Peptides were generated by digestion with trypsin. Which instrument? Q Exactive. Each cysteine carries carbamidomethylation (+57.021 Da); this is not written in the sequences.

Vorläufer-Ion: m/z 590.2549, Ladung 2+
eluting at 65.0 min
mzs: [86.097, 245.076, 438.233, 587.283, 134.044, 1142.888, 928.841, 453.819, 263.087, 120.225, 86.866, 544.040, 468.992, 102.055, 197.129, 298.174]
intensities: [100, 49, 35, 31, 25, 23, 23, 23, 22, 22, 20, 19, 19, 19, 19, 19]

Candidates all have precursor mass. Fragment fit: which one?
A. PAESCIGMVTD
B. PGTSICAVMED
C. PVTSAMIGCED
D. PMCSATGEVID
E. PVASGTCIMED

Option C. Matches (b and y ions) = 1 for A, 2 for B, 5 for C, 1 for D and 3 for E.

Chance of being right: 0.99
Explained peaks: imm. L/I at 86.10; imm. E at 102.06; y1 at 134.04; b2 at 197.13; y2-H2O at 245.08; y2 at 263.09; b3 at 298.17; b5-H2O at 438.23; b6 at 587.28